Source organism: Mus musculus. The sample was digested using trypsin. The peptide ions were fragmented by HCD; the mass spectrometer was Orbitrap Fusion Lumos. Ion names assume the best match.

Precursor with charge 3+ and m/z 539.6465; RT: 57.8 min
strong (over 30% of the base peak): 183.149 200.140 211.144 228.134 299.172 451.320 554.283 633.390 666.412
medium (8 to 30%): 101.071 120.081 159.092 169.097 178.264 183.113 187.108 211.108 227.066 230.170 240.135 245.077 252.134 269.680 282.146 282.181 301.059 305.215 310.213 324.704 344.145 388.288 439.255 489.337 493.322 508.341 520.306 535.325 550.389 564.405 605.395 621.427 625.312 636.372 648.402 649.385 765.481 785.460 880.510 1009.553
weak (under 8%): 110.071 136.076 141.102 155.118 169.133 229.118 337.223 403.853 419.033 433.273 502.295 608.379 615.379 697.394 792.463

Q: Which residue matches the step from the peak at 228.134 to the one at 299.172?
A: A gap of 71.038 fits alanine (A), residue mass 71.037.

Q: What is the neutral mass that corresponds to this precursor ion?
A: Applying (m/z − 1.00728) × 3 yields 1615.918 Da.

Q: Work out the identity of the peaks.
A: imm Q = 101.071, a2 = 200.140, b2-NH3 = 211.108, b2 = 228.134, y2²⁺ = 269.680, b3-NH3 = 282.146, int LAP = 282.181, b3 = 299.172, whole tag = 305.215, int PLV = 310.213, y3-H2O²⁺ = 324.704, int VED = 344.145, int PLVE = 439.255, y1 = 451.320, int PLVED = 554.283, b6 = 608.379, y3-H2O = 648.402, y3-NH3 = 649.385, y3 = 666.412, y4 = 765.481, y5 = 880.510, y6 = 1009.553

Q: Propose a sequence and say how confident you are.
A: NLAPLVEDVQSK[TMTpro], 99%

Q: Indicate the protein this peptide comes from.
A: Apolipoprotein A-IV (Apoa4, P06728), residues 266 to 277.